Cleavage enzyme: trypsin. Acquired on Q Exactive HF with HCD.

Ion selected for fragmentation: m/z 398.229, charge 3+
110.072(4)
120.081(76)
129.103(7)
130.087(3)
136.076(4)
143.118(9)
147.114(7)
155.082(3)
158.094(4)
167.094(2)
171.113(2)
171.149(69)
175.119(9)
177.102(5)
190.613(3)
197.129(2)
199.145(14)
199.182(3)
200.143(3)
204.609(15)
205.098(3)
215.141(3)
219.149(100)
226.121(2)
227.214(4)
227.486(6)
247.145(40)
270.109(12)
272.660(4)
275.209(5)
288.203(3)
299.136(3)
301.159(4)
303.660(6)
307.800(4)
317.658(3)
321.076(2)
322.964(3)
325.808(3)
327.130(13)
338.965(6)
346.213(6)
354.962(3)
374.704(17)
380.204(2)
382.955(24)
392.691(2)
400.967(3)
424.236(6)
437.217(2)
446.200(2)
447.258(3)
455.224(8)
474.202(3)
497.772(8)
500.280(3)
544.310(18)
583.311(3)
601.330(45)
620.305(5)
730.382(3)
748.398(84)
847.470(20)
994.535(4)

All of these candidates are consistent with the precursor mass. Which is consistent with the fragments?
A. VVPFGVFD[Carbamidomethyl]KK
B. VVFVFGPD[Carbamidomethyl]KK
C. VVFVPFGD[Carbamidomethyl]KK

B = VVFVFGPD[Carbamidomethyl]KK. How many b and y ions match? 7 for A, 14 for B and 11 for C.

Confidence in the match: probable
Peak assignments:
m/z 147.114: y1
m/z 275.209: y2
m/z 447.258: y3
m/z 544.310: y4
m/z 272.660: y4 2+
m/z 601.330: y5
m/z 748.398: y6
m/z 374.704: y6 2+
m/z 847.470: y7
m/z 424.236: y7 2+
m/z 994.535: y8
m/z 497.772: y8 2+
m/z 199.145: b2
m/z 346.213: b3
m/z 129.103: y1-H2O
m/z 130.087: y1-NH3
m/z 730.382: y6-H2O
m/z 171.149: a2
m/z 155.082: int. GP
m/z 177.102: int. FG-CO
m/z 205.098: int. FG
m/z 219.149: int. VF-CO
m/z 247.145: int. VF
m/z 270.109: int. PD[Carbamidomethyl]
m/z 327.130: int. GPD[Carbamidomethyl]
m/z 455.224: int. GPD[Carbamidomethyl]K
m/z 474.202: int. FGPD[Carbamidomethyl]
m/z 120.081: immonium F